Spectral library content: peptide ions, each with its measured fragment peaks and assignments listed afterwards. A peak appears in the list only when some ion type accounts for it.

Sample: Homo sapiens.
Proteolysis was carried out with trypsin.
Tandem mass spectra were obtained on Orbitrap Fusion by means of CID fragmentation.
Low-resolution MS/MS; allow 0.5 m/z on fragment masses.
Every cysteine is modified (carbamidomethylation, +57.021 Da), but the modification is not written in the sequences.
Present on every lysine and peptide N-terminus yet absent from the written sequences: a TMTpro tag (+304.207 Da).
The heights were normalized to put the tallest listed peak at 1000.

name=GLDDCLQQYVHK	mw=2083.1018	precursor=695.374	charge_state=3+
          Peak m/z relative abundance         assignment
========================================================
            588.44               1000                y2+
            451.33                628                y1+
            817.60                444              b11++
            689.80                389   precursor-H2O+++
            978.54                386         b6+ or y5+
            865.46                317                b5+
            687.42                274     y3+ or b4-H2O+
            590.46                238                b3+
            617.75                223               b8++
            705.48                209                b4+
           1106.67                208         y6+ or b7+
            489.84                200       b6++ or y5++
            589.38                188            y2+ 13C
            553.79                186       b7++ or y6++
            850.56                163                y4+
            699.65                151               b9++
           1496.84                127               b10+
           1234.69                124                b8+
           1235.65                110            b8+ 13C
            294.86                105               y2++
            747.76                 88               y9++
            452.30                 81            y1+ 13C
P(correct): 99%

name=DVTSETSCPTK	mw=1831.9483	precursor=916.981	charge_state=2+
          Peak m/z relative abundance         assignment
========================================================
            649.47               1000                y3+
            908.18                873    precursor-H2O++
            896.56                671                y5+
           1184.67                520                b8+
            420.22                510                b1+
            836.40                477                b5+
            451.30                418                y1+
            809.56                405                y4+
           1314.69                387                y9+
           1213.64                367                y8+
            620.49                340                b3+
            997.55                334                y6+
            837.40                314            b5+ 13C
           1413.79                297               y10+
           1024.57                245                b7+
            897.68                243            y5+ 13C
           1126.76                215                y7+
            650.41                207            y3+ 13C
           1166.57                180            b8-H2O+
            810.48                179            y4+ 13C
            519.35                172                b2+
P(correct): 99%